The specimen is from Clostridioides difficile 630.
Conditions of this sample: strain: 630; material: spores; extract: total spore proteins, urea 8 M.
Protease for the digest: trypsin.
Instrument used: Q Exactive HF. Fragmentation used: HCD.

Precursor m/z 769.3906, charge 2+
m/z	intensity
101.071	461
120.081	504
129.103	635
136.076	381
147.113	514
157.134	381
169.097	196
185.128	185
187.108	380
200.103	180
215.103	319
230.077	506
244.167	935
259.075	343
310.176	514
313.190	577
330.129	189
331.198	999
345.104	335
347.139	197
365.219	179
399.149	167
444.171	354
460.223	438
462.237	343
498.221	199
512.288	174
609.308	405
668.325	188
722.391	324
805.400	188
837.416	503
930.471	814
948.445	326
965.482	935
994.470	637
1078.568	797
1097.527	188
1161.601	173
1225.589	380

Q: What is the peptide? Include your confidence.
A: IAQM(ox)IQDLFMSPK
Probability: 99%

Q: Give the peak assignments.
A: 101.071 is imm(Q), 120.081 is imm(F), 129.103 is y1-H2O, 147.113 is y1, 157.134 is a2, 185.128 is b2, 200.103 is int(AQ), 244.167 is y2, 313.190 is b3, 331.198 is y3, 347.139 is int(AQM(ox)), 460.223 is b4, 462.237 is y4, 609.308 is y5, 668.325 is y11-H2O++, 722.391 is y6, 837.416 is y7, 948.445 is y8-NH3, 965.482 is y8, 1078.568 is y9, 1161.601 is y10-CH4SO, 1225.589 is y10

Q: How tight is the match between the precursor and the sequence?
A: A theoretical m/z of 769.3913 puts the error at -0.9 ppm.

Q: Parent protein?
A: Glycerol-3-phosphate dehydrogenase [NAD(P)+] (gpsA, Q182W5), residues 162 to 174.